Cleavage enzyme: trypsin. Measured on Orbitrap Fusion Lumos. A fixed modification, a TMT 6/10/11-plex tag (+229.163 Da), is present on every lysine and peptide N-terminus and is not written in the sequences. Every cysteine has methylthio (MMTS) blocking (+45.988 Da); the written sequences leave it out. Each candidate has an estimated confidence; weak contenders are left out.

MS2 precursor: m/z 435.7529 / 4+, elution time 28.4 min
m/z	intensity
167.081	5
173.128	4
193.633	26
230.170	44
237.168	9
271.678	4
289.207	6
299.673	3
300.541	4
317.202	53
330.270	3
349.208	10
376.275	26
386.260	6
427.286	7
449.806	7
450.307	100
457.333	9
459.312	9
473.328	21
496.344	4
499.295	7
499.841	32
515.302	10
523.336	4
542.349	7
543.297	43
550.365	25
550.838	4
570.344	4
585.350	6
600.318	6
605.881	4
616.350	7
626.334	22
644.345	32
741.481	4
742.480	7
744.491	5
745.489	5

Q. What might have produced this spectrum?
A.
* SPETVKS(ph)PK, 0.99

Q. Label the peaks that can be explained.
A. 450.307 -> y4-H3PO4++, 317.202 -> b1, 230.170 -> intact tag, 543.297 -> b3, 644.345 -> b4, 499.841 -> y5-H3PO4++, 376.275 -> y1, 550.365 -> y6-H3PO4++, 626.334 -> b4-H2O, 473.328 -> y2, 515.302 -> a3, 457.333 -> internal VK, 237.168 -> y2++, 542.349 -> y3-H3PO4, 499.295 -> y4++, 616.350 -> a4, 386.260 -> a2, 585.350 -> b7-H3PO4++, 289.207 -> a1, 550.838 -> b6++, 271.678 -> y3-H3PO4++

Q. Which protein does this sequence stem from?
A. Titin (Ttn, A2ASS6), residues 34464 to 34472.

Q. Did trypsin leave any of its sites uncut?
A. Yes; the enzyme missed 1, after K6.

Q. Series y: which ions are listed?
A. y1, y2 and y4.

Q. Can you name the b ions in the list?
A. b1, b3, b4 and b6.